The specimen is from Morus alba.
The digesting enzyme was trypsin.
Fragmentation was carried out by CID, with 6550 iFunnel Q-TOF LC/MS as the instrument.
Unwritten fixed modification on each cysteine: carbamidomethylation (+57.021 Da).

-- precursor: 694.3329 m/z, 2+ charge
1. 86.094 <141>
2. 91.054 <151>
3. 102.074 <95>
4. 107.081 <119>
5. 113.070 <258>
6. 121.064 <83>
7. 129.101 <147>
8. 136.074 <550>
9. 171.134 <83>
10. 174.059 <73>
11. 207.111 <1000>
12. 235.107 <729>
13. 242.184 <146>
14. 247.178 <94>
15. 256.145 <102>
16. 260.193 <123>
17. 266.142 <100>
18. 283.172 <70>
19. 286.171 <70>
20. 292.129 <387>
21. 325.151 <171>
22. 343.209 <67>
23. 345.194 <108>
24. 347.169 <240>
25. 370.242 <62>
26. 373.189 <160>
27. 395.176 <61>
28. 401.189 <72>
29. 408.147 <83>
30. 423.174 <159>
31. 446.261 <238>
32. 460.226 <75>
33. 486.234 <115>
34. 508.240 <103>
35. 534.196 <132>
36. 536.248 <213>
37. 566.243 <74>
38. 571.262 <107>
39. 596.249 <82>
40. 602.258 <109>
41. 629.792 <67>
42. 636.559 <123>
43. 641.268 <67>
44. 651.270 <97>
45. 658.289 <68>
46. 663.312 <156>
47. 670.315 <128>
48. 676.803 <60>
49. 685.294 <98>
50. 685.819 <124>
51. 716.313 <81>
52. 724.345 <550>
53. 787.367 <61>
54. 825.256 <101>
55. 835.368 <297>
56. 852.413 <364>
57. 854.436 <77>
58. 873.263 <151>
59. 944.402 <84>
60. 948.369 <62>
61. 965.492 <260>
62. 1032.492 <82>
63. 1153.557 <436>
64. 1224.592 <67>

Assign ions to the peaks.
260.193	y2
446.261	y4
724.345	y6
852.413	y7
965.492	y8
1153.557	y10
1224.592	y11
235.107	b2
292.129	b3
423.174	b4
536.248	b5
129.101	y1-H2O
242.184	y2-H2O
835.368	y7-NH3
207.111	a2
395.176	a4
685.819	precursor-NH3 2+
373.189	int(MLQ)
86.094	imm(L/I)
136.074	imm(Y)

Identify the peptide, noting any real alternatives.
  YAGMLQYDGELK, 0.99

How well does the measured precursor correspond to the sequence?
Using the theoretical m/z of 694.3318, one obtains an error of +1.7 ppm.